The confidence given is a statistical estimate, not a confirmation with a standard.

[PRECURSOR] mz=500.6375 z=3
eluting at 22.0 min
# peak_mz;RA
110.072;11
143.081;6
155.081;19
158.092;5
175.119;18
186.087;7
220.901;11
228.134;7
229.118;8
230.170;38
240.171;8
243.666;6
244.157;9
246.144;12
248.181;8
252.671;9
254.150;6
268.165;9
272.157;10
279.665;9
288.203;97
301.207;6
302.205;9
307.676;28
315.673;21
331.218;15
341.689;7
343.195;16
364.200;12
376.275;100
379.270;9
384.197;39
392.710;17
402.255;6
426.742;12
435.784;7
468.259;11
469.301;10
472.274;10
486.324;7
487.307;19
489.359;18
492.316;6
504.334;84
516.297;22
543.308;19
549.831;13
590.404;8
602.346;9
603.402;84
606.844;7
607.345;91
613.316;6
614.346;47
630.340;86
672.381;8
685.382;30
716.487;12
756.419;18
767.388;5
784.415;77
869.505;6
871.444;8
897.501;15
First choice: (+229.16)-ATNNPGIVQK(+229.16)
Posterior probability: 99%
Modified residues: a TMT 6/10/11-plex tag on the N-terminus and a TMT 6/10/11-plex tag on K10
Molecular formula: C60[13C]8H116N16[15N]2O19
Error: +2.2 ppm
Matched intensity: 50%
Peptide ends: one end was not made by the enzyme
Order taken from the database: P5-G6
Assigned peaks:
m/z 376.275: y1
m/z 630.340: b4
m/z 603.402: y3
m/z 504.334: y2
m/z 784.415: b6
m/z 230.170: whole tag
m/z 516.297: b3
m/z 155.081: internal-PG
m/z 487.307: y2-NH3
m/z 756.419: a6
m/z 897.501: b7
m/z 549.831: y8++
m/z 716.487: y4
m/z 602.346: a4
m/z 302.205: y3++
m/z 268.165: internal-PGI
m/z 244.157: y2-NH3++
m/z 252.671: y2++
m/z 435.784: y6++
m/z 228.134: internal-VQ
m/z 486.324: y2-H2O
m/z 613.316: b4-NH3
m/z 301.207: b1
m/z 402.255: b2
m/z 869.505: a7
m/z 767.388: b6-NH3

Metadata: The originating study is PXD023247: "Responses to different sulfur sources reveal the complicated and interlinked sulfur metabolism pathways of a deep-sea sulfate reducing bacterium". The sample is from Oceanidesulfovibrio marinus. The sample: run type: fraction series; strain: CS1; material: cells. The enzyme used for digestion was trypsin. The instrument in this experiment was Q Exactive Plus; ions were fragmented by HCD.